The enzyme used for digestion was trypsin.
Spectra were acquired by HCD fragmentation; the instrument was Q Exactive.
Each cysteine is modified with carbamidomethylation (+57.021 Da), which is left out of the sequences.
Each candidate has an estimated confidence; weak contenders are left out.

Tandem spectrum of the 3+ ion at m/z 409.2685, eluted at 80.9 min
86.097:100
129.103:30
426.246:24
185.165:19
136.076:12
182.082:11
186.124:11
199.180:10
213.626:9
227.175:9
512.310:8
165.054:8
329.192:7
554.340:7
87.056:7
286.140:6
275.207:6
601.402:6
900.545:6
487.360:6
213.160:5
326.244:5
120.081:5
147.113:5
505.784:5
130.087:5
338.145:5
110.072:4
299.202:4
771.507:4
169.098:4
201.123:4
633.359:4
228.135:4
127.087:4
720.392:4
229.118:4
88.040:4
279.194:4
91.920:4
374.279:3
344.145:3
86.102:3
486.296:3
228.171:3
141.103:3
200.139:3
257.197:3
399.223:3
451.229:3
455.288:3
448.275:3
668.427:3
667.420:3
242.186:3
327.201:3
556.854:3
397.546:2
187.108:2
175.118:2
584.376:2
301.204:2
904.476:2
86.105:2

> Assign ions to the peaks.
86.097 immonium L/I
129.103 y1-18
185.165 int(IV-28)
199.180 a2
227.175 b2
512.310 b5
87.056 immonium N
286.140 int(VEG)
275.207 y2
601.402 y5
900.545 y8
487.360 y4
213.160 int(IV)
326.244 b3
147.113 y1
130.087 y1-17
771.507 y7
201.123 int(VE-28)
228.135 int(IN)
229.118 int(VE)
374.279 y3
228.171 int(VK)
200.139 int(IN-28)
257.197 y2-18
399.223 int(IVEG)
455.288 b4
327.201 int(NLV)
556.854 y10^2+
584.376 y5-17
301.204 y5^2+

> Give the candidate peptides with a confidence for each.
{"IIVEGINLVKK": "99%"}

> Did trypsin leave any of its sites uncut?
1 missed, following K10.

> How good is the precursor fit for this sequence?
Calculation gives m/z 409.2675, hence an error of +2.5 ppm.

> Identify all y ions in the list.
y1, y2, y3, y4, y5, y7, y8 and y10.